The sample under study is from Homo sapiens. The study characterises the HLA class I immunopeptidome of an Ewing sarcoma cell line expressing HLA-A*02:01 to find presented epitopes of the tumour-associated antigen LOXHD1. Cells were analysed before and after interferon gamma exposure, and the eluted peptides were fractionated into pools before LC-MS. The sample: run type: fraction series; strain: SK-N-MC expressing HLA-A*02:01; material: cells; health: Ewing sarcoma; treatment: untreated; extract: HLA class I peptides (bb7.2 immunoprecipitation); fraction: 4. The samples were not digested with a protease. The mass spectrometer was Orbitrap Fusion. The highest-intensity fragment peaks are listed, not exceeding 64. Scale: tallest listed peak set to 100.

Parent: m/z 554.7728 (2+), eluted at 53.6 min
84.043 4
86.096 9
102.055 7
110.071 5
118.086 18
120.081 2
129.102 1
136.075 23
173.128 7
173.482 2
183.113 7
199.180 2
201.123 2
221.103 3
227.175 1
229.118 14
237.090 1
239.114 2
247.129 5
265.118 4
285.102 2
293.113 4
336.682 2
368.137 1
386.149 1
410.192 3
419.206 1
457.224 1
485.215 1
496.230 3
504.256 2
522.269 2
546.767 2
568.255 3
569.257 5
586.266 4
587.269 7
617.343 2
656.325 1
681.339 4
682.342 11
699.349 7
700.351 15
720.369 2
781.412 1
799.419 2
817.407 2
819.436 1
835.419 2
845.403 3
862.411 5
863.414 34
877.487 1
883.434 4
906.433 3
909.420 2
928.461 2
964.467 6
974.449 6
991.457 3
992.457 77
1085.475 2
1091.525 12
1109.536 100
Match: SLM(ox)HTIYEV
Reliability: 0.99
Elemental formula: C49H77N11O16S | Calculated mass: 1107.5270 Da | Precursor error: +3.6 ppm | Bonds covered: 6 of 8 | Species: Homo sapiens | Observed mass: 1107.531 Da | Order not fixed by the main ion series: S1-L2, M3-H4
Ions assigned: immonium L/I = 86.096; immonium E = 102.055; immonium H = 110.071; y1 = 118.086; immonium Y = 136.075; a2 = 173.128; b2-H2O = 183.113; b2 = 201.123; y2-H2O = 229.118; y2 = 247.129; internal M(ox)HT-H2O = 368.137; internal M(ox)HT = 386.149; y3 = 410.192; a4 = 457.224; b4 = 485.215; b8++ = 496.230; b5-CH4SO = 522.269; b5-H2O = 568.255; b5 = 586.266; b6-H2O = 681.339; b6 = 699.349; b7 = 862.411; b8 = 991.457